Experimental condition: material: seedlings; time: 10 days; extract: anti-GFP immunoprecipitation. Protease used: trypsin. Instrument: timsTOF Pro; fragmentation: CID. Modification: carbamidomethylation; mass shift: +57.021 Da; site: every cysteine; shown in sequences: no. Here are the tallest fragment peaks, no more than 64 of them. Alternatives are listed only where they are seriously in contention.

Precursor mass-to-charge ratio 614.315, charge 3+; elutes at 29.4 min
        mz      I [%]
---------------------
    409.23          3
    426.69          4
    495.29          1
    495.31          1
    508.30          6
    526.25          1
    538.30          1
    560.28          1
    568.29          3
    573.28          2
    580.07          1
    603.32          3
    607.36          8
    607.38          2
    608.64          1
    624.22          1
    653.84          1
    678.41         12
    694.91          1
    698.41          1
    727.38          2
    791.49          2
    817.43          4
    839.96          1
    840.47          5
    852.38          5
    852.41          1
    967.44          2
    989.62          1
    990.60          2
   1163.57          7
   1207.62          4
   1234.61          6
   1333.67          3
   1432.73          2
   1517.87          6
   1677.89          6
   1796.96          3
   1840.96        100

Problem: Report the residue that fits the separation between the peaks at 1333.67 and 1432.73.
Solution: The spacing comes out at 99.06. That corresponds to valine (V), residue mass 99.07.

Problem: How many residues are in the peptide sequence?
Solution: 15 amino acid residues.

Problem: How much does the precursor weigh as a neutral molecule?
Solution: That works out to 1839.923 Da: (m/z − 1.00728) × 3.

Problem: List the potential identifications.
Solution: YCEKRDPTLAVVAYR - 0.99

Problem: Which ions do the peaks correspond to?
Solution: 1840.96 = p, 678.41 = y(6), 607.36 = y(5), 1163.57 = b(9), 508.30 = y(4), 1517.87 = y(13), 1677.89 = y(14), 1234.61 = b(10), 852.38 = b(6), 426.69 = b(6)^2, 1333.67 = b(11), 573.28 = b(9)-18^2, 791.49 = y(7), 1432.73 = b(12), 495.29 = y(9)^2, 694.91 = y(12)^2